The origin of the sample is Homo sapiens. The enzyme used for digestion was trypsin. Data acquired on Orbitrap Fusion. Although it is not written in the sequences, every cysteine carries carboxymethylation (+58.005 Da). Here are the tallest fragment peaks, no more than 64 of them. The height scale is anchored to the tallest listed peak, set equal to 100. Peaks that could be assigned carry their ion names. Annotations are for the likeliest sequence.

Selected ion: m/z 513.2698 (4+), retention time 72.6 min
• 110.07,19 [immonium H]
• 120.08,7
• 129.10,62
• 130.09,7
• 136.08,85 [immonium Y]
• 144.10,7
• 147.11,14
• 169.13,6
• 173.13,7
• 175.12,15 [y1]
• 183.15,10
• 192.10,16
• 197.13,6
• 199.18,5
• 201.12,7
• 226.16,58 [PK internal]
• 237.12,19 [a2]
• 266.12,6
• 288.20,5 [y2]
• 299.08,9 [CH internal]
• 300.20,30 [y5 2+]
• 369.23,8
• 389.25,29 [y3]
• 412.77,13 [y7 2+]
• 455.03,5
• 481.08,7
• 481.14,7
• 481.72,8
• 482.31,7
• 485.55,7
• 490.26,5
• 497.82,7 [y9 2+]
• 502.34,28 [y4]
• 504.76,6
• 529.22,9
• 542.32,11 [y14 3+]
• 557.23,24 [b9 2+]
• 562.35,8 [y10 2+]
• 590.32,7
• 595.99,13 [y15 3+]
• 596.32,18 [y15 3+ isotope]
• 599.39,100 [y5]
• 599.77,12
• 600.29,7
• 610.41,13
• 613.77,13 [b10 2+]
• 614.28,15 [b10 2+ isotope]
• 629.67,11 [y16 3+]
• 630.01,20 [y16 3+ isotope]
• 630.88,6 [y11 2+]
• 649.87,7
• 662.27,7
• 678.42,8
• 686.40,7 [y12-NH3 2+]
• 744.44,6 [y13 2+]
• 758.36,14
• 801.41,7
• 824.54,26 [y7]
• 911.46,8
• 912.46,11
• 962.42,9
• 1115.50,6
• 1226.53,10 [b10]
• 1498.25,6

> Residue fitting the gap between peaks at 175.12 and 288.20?
The residue mass of leucine or isoleucine (L/I) is 113.08, which matches the gap of 113.08.

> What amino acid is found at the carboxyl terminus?
The residue is arginine (R).

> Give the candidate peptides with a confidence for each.
YTCHVQHEGLPKPLTLR
Match confidence: 99%

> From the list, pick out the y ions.
y1, y2, y3, y4, y5, y7, y9, y10, y11, y13, y14, y15 and y16.

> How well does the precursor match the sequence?
Using the theoretical m/z of 513.2689, one obtains an error of +1.7 ppm.

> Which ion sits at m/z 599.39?
What appears at m/z 599.39 is y5, namely the last 5 residues (PLTLR), charge 1+.